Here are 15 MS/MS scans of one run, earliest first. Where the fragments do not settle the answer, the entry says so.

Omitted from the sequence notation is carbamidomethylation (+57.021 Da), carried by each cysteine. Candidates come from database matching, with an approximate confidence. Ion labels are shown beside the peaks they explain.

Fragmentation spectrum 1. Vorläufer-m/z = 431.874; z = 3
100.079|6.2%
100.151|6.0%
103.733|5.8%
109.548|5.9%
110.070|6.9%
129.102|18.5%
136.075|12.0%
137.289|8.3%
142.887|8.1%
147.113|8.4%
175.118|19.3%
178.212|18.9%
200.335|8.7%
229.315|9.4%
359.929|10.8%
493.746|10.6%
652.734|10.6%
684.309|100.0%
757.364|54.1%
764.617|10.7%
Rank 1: no confident match
Precursor neutral mass: 1292.600 Da

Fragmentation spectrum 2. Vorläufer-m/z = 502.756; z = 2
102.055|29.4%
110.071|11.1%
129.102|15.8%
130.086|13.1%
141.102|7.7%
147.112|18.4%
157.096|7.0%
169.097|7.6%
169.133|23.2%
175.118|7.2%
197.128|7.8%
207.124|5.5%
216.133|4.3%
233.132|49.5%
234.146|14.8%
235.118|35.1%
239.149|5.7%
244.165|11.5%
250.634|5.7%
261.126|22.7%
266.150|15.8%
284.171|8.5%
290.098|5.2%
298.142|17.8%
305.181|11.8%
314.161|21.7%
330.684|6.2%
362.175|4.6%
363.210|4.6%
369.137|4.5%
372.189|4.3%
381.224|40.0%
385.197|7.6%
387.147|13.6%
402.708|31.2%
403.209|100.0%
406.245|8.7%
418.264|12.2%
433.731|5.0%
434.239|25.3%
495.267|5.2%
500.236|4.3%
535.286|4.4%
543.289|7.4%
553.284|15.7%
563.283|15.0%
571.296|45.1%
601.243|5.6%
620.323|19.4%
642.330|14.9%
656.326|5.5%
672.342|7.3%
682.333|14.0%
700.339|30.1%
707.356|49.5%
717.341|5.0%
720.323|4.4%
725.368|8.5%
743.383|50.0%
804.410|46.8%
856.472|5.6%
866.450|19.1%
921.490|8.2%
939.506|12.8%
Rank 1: not identified
Precursor neutral mass: 1003.497 Da

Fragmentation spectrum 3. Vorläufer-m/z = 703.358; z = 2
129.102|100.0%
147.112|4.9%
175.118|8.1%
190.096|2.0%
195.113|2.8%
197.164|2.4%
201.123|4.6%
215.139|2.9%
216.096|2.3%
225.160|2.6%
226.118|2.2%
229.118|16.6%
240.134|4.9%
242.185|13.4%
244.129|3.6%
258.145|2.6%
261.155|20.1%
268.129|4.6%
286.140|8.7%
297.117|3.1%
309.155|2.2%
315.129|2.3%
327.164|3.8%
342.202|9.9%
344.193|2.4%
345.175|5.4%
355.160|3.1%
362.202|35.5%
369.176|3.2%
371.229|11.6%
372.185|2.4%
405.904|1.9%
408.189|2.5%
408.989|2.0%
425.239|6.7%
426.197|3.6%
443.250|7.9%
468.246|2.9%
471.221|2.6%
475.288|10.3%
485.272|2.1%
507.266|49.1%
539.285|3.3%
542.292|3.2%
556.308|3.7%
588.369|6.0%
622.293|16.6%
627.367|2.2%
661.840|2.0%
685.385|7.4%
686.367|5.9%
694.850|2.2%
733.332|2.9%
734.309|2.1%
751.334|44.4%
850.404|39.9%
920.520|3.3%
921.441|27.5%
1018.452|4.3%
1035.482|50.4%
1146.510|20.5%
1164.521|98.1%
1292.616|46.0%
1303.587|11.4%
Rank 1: unidentified
Precursor neutral mass: 1404.701 Da

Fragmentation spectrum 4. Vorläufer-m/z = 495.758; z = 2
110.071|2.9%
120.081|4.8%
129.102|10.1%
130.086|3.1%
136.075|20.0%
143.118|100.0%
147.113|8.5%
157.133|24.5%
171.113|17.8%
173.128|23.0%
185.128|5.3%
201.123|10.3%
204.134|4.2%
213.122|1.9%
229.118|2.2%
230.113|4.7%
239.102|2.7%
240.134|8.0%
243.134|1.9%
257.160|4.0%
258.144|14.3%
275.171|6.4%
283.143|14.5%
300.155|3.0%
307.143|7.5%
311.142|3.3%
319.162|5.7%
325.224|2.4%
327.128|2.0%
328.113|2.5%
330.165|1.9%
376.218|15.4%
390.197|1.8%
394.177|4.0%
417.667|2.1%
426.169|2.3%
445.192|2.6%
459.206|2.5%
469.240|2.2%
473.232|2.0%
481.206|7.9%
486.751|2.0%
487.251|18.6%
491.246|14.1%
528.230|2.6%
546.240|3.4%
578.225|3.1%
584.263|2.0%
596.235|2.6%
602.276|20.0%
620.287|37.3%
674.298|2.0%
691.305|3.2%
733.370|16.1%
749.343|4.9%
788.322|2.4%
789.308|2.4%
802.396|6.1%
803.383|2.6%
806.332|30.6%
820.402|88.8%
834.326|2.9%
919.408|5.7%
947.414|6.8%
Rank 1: no peptide assigned
Precursor neutral mass: 989.501 Da

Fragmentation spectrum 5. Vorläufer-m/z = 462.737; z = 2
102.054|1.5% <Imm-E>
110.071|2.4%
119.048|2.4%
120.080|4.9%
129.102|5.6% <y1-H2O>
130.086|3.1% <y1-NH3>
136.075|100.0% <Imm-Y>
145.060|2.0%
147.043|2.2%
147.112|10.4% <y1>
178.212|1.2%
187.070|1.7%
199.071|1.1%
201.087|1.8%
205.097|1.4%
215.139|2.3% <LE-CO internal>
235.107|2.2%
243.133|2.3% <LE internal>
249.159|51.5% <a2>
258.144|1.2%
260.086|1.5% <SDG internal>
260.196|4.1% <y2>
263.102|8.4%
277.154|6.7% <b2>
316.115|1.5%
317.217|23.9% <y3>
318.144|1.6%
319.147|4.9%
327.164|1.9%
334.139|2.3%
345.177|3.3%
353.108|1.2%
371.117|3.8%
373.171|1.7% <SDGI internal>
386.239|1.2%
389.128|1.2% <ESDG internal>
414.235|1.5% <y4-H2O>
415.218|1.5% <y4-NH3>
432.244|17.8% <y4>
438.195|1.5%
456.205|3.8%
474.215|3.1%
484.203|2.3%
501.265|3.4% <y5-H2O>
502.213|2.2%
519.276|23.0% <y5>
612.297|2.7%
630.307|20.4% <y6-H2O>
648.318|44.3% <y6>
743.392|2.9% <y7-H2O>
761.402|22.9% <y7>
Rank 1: YLESDGIK (99%)
Molecular formula: C41H65N9O15 | Precursor neutral mass: 923.459 Da

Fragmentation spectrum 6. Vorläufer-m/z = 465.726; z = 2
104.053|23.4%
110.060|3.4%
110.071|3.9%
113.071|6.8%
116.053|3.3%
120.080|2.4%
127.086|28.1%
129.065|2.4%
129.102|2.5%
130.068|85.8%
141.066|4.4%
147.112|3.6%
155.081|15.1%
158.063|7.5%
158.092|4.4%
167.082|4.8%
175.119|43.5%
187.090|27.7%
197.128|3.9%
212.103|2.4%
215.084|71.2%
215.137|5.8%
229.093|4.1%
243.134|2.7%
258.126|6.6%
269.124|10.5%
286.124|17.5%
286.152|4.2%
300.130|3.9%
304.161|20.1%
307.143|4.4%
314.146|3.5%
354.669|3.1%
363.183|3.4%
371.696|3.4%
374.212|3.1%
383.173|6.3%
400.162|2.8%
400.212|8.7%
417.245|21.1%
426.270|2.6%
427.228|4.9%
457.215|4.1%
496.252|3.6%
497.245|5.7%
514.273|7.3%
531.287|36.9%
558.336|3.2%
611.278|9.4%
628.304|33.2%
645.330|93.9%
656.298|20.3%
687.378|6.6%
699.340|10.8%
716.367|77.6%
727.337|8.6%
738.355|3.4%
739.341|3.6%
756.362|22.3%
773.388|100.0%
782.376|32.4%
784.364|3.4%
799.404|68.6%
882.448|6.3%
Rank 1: unassigned
Precursor neutral mass: 929.437 Da

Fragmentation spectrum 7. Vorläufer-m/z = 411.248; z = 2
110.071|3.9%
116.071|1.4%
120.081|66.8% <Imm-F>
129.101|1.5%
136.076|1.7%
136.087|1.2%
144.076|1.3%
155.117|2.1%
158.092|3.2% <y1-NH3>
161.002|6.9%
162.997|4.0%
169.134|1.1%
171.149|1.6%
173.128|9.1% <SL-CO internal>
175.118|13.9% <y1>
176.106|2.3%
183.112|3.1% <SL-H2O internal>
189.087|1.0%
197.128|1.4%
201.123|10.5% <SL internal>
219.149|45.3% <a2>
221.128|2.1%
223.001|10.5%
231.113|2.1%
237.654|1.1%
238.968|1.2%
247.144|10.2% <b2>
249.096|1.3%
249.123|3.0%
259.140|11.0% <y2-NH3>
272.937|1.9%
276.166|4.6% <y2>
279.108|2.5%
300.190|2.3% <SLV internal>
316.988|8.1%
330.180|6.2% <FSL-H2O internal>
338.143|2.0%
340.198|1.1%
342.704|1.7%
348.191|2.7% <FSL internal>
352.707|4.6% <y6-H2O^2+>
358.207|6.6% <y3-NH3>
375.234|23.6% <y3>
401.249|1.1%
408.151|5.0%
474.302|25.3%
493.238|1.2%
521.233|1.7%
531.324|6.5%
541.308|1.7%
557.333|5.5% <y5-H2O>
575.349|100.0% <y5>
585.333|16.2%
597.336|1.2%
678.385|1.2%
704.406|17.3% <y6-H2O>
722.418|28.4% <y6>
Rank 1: VFSLVTR (80%)
Precursor neutral mass: 820.481 Da

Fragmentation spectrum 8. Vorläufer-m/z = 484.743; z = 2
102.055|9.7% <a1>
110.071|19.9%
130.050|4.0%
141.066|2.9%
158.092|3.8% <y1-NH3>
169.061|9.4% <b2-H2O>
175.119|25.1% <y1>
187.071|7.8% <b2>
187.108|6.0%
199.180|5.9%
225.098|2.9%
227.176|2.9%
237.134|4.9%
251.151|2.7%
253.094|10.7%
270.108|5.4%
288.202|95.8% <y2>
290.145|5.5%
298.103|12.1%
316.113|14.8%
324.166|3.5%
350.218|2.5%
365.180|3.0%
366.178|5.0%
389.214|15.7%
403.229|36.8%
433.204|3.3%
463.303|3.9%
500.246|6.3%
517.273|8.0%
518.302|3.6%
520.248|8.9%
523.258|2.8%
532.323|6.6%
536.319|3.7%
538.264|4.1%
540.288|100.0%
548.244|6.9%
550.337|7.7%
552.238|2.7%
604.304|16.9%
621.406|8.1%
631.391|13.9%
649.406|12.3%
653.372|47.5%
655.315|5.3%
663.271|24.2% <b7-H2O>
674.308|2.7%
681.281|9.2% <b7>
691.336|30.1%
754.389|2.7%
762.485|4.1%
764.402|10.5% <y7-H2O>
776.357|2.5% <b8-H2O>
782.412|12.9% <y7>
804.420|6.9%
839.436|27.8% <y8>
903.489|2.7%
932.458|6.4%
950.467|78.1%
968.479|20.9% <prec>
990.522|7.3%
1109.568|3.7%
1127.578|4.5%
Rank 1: EGGQDPPLR (35%)
Precursor neutral mass: 967.471 Da

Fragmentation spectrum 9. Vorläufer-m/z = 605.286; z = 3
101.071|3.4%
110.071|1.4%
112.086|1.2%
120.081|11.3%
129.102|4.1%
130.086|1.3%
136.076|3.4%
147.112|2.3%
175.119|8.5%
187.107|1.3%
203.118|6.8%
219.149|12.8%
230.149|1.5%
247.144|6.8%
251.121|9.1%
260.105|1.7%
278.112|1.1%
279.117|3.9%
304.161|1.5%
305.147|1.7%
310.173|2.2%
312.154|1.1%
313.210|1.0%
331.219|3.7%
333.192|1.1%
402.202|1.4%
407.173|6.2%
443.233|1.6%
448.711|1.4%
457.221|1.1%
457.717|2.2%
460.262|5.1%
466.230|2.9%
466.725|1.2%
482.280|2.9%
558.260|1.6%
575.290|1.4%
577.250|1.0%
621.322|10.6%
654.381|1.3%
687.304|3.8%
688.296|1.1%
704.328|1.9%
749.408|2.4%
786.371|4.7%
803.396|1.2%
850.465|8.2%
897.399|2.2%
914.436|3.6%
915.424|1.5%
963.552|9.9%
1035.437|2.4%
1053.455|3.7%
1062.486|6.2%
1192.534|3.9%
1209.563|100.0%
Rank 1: no peptide assigned
Precursor neutral mass: 1812.836 Da

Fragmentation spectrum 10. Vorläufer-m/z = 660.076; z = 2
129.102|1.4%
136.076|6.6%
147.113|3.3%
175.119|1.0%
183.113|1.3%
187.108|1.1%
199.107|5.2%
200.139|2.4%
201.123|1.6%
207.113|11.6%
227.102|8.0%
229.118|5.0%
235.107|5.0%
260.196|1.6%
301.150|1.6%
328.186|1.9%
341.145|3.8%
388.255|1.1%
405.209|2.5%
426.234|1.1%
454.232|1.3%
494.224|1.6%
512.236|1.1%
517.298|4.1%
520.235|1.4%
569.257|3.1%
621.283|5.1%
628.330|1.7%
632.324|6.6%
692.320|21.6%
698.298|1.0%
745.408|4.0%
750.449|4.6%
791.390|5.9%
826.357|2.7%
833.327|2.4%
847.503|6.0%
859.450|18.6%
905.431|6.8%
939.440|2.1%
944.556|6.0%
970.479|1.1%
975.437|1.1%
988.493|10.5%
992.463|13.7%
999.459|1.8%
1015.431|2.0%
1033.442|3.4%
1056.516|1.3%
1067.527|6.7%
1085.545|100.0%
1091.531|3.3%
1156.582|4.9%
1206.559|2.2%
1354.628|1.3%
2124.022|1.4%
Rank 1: no confident match
Precursor neutral mass: 1318.137 Da

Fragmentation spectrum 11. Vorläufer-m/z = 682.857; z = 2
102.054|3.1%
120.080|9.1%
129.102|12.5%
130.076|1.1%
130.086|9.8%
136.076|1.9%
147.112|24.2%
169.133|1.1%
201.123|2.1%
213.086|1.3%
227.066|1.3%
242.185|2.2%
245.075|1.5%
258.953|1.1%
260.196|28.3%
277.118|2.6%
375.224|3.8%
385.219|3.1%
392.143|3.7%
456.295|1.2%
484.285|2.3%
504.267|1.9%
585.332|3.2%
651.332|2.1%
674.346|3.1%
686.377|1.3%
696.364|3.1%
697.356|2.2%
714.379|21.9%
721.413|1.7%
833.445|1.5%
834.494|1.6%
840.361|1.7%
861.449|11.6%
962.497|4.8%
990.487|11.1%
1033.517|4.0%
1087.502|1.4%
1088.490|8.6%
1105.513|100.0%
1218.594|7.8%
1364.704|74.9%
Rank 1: unassigned
Precursor neutral mass: 1363.699 Da

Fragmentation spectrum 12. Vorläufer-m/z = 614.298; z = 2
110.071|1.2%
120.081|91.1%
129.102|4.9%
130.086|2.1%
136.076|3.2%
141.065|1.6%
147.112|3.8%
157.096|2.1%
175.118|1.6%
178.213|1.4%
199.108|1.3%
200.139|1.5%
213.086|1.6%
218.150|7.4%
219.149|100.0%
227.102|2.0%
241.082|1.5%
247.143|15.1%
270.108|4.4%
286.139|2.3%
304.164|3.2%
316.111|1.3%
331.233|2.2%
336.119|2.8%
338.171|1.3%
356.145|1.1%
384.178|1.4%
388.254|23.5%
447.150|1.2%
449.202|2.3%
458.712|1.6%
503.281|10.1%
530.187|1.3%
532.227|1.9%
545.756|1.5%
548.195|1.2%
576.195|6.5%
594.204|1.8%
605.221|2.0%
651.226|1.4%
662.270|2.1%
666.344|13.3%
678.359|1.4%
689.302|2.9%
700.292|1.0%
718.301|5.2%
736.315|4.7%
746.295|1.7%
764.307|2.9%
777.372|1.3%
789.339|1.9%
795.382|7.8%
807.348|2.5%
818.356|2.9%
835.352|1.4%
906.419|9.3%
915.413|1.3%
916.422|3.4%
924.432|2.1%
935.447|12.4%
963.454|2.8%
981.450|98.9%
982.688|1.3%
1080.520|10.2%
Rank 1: unassigned
Precursor neutral mass: 1226.581 Da

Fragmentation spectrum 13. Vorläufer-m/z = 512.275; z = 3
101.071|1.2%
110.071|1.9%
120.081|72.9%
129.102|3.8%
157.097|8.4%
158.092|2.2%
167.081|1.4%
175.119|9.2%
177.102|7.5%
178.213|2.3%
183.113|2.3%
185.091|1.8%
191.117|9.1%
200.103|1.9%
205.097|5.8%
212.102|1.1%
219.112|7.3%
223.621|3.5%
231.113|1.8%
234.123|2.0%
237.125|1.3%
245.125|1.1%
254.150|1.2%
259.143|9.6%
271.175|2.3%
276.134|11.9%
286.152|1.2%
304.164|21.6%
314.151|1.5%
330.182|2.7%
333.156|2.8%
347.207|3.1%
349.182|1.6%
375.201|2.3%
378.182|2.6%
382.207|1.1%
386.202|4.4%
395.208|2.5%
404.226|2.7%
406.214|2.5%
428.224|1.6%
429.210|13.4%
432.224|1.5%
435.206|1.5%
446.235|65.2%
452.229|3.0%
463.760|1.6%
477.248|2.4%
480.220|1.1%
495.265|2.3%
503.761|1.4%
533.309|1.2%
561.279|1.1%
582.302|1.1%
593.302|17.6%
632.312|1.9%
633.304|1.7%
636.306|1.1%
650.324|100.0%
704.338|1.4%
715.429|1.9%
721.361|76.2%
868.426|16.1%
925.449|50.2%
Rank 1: unidentified
Precursor neutral mass: 1533.803 Da

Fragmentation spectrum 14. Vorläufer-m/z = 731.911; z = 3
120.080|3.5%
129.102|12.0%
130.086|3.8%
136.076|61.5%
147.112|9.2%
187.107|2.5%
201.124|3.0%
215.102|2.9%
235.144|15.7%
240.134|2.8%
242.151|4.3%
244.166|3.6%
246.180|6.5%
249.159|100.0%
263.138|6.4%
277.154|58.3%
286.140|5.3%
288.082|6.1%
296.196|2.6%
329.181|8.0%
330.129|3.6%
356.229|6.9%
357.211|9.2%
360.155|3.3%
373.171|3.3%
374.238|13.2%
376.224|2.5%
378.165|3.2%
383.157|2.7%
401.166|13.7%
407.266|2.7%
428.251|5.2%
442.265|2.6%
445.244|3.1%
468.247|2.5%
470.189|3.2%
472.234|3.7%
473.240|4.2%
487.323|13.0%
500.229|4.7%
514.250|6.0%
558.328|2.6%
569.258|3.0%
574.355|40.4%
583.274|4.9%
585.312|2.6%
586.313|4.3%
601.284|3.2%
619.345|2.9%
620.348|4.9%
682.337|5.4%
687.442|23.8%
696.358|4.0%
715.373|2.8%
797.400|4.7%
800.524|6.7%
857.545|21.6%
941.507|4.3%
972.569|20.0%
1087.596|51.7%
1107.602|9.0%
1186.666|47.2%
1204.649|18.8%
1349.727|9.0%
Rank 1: no reliable match
Precursor neutral mass: 2192.711 Da

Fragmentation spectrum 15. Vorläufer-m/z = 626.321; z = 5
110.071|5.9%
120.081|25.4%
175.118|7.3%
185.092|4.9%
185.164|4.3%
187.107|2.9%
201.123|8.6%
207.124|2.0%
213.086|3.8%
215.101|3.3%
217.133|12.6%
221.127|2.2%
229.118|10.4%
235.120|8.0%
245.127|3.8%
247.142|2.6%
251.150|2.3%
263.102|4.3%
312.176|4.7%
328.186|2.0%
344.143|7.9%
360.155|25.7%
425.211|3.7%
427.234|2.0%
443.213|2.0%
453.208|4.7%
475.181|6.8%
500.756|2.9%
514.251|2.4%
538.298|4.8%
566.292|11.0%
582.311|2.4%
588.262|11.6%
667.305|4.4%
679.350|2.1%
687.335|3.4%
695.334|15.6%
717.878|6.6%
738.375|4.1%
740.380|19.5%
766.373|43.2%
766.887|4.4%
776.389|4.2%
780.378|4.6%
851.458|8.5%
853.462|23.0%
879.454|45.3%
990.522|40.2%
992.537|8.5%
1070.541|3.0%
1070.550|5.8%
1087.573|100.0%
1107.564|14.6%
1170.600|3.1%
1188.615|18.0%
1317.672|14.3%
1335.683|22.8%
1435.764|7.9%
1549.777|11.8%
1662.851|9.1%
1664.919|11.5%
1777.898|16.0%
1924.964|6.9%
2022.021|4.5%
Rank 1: unidentified
Precursor neutral mass: 3126.569 Da

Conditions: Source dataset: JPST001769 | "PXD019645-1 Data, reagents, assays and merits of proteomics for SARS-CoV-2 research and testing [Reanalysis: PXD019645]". The data also served to build spectral libraries for DIA and PRM assays of SARS-CoV-2 proteins. Cleavage enzyme: trypsin. The spectra were recorded on Orbitrap Fusion Lumos.